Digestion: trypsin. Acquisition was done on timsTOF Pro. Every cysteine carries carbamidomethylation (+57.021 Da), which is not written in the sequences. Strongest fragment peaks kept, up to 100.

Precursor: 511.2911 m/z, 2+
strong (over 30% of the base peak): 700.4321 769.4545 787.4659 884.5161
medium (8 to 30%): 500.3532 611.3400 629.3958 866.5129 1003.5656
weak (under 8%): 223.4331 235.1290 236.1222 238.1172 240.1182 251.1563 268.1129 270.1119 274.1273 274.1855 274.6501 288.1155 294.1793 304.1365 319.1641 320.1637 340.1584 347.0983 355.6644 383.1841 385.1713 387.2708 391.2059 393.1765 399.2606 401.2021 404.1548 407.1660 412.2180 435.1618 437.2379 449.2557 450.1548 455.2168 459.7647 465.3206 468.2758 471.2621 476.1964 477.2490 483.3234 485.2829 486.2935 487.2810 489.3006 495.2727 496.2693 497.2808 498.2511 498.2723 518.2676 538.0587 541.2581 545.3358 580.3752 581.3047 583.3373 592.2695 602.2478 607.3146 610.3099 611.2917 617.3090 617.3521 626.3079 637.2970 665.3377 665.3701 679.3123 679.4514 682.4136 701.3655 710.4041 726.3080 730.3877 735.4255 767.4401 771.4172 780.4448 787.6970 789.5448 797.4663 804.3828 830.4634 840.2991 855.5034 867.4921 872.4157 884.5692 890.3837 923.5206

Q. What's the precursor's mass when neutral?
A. It is 1020.568 Da, since (m/z − 1.00728) × 2 gives that value.

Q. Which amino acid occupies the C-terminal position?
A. R = arginine.

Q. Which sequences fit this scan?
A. HPSAELLVR
ID confidence: confident

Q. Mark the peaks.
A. 274.1855: y2, 288.1155: int SAE, 304.1365: b3-H2O, 385.1713: int PSAE, 387.2708: y3, 401.2021: int SAEL, 483.3234: y4-NH3, 498.2511: int PSAEL, 500.3532: y4, 611.3400: int PSAELL, 629.3958: y5, 700.4321: y6, 730.3877: b7-H2O, 769.4545: y7-H2O, 787.4659: y7, 866.5129: y8-H2O, 867.4921: y8-NH3, 884.5161: y8

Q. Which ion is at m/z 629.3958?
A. The peak at m/z 629.3958 belongs to y5, i.e. the last 5 residues (ELLVR), charge 1+.

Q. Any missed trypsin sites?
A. Zero.